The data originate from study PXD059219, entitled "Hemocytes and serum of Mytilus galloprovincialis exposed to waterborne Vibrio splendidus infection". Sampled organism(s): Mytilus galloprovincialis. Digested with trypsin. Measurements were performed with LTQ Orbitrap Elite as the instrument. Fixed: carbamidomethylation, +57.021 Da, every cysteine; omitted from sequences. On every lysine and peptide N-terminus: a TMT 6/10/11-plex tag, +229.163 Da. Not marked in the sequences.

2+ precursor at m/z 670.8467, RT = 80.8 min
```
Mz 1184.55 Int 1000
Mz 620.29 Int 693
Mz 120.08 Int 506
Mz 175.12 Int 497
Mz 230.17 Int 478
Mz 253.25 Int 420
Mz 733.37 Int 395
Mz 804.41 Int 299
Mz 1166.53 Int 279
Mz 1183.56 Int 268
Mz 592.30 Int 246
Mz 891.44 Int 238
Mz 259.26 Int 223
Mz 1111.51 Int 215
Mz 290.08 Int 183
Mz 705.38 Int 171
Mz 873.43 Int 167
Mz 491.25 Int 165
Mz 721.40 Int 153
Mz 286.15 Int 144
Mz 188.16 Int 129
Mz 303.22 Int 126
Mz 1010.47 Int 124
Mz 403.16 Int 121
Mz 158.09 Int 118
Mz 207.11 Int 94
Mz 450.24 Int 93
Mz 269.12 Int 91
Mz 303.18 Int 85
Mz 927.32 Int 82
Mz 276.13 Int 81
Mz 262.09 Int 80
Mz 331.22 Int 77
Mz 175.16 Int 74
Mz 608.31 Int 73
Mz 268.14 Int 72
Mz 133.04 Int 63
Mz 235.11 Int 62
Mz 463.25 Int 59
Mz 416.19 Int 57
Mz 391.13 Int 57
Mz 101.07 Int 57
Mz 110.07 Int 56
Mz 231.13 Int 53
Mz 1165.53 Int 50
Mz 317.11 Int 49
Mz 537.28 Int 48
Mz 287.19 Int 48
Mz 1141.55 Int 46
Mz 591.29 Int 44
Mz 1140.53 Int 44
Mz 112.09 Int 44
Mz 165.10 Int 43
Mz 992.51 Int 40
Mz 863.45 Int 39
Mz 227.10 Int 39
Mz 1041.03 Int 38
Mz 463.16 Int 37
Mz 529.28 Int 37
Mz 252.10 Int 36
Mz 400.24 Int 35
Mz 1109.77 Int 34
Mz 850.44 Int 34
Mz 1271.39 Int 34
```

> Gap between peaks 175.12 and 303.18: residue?
With a residue mass of 128.06, glutamine (Q) matches the gap of 128.06.

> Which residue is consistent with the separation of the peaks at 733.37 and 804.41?
The separation is 71.04, consistent with alanine (A) at residue mass 71.04.

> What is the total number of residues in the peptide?
Peptide length = 9 residues.

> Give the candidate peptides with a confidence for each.
TCEIASFQR [very strong]

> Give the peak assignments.
Q immonium (101.07); R-NH3 immonium (112.09); F immonium (120.08); C(cam) immonium (133.04); y1-NH3 (158.09); y1 (175.12); internal SF-CO (207.11); whole tag (230.17); internal SF (235.11); internal CE-CO (262.09); internal FQ (276.13); y2-NH3 (286.15); internal CE (290.08); y2 (303.18); a1 (303.22); b1 (331.22); internal CEI (403.16); y3 (450.24); a2 (463.25); b2 (491.25); y4 (537.28); y5-NH3 (591.29); a3 (592.30); y5 (608.31); b3 (620.29); a4 (705.38); y6 (721.40); b4 (733.37); b5 (804.41); y7 (850.44); a6 (863.45); b6-H2O (873.43); b6 (891.44); y8 (1010.47)

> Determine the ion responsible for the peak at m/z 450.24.
The identity of the m/z 450.24 peak is y3: the last 3 residues (FQR), charge 1+.

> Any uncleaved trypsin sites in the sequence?
Count: 0.